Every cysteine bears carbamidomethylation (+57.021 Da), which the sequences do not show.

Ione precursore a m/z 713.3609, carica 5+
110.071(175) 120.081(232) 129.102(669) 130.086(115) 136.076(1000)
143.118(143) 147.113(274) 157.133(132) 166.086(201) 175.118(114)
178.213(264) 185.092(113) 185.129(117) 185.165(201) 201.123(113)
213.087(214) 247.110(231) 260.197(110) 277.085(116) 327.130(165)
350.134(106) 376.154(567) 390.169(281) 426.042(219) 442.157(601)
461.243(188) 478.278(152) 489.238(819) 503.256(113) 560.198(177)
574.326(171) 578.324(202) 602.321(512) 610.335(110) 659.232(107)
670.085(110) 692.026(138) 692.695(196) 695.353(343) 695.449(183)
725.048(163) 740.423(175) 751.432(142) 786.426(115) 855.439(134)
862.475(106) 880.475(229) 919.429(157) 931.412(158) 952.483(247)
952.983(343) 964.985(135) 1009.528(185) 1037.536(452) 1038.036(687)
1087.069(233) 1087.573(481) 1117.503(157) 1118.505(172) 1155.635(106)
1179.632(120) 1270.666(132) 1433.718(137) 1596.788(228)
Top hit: VM[Oxidation]ELIPDNDYALVGIGHLYYDFKEYKEALK [secure]
PTMs: oxidation on M2; Share of listed intensity explained: 74%; Bond coverage: 17 of 29
Fragment matches:
110.071: immonium H
120.081: immonium F
129.102: y(1)-H2O
130.086: y(1)-NH3
136.076: immonium Y
147.113: y(1)
157.133: int AL-CO
185.092: int PD-CO
185.129: int AL
213.087: int PD
247.110: b(2)
260.197: y(2)
277.085: int M[Oxidation]E
327.130: int YY
350.134: int DYA
376.154: b(3)
390.169: int M[Oxidation]EL
442.157: int YYD
461.243: a(4)
489.238: b(4)
503.256: int M[Oxidation]ELI
574.326: a(5)
578.324: y(9)++
602.321: b(5)
692.026: y(17)+++
725.048: y(18)+++
751.432: y(6)
786.426: y(20)+++
855.439: y(13)++
862.475: y(7)-H2O
880.475: y(7)
952.483: y(15)++
952.983: y(15)++ 13C
1037.536: y(17)++
1038.036: y(17)++ 13C
1087.069: y(18)++
1087.573: y(18)++ 13C
1155.635: y(9)
1270.666: y(10)
1433.718: y(11)
1596.788: y(12)

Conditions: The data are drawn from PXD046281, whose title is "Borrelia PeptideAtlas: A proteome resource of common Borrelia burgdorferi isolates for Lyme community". Sampled organism(s): Borreliella burgdorferi. Sample details: run type: fraction series; strain: B31-5A4; extract: total proteome, high pH reversed-phase fractionation; fraction: fraction 8.